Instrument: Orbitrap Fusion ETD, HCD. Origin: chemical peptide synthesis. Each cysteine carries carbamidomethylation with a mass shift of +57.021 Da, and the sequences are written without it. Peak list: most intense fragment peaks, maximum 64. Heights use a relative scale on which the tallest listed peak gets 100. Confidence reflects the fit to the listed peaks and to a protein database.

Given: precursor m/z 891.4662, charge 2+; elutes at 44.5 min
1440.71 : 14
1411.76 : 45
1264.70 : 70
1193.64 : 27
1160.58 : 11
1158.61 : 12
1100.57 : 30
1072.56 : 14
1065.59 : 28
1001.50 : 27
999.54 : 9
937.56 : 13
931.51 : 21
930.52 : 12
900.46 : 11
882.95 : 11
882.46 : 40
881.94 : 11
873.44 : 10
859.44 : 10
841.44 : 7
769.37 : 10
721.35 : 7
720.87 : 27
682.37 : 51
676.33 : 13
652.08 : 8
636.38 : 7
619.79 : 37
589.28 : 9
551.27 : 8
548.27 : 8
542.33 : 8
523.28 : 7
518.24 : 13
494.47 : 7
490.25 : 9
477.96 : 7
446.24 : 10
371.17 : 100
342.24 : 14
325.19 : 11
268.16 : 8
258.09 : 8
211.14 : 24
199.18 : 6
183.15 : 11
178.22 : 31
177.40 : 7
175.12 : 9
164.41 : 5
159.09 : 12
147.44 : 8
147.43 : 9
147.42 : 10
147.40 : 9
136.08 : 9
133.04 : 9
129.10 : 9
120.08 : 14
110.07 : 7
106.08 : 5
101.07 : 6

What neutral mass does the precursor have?
1780.918 Da, the result of (m/z minus 1.00728) times 2.

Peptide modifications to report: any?
No, none.

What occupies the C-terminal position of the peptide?
Leucine or isoleucine, written L/I.

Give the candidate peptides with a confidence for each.
CPLFAQQRVPEGGPLL
Posterior probability: 90%

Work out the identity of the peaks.
342.24 (y3), 682.37 (y7), 937.56 (y9), 1065.59 (y10), 1193.64 (y11), 1264.70 (y12), 1411.76 (y13), 258.09 (b2), 371.17 (b3), 518.24 (b4), 589.28 (b5), 1001.50 (b8), 1100.57 (b9), 1440.71 (b13), 720.87 (b13++), 769.37 (b14++), 133.04 (a1), 490.25 (a4), 1072.56 (a9), 882.46 (precursor-H2O++), 882.95 (precursor-NH3++), 183.15 (PL-CO internal), 211.14 (PL internal), 268.16 (GPL internal), 325.19 (GGPL internal), 551.27 (PEGGPL internal), 101.07 (Imm-Q), 120.08 (Imm-F)

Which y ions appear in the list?
y3, y7, y9, y10, y11, y12 and y13.

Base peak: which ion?
The m/z 371.17 peak is b3, meaning the first 3 residues (CPL), charge 1+.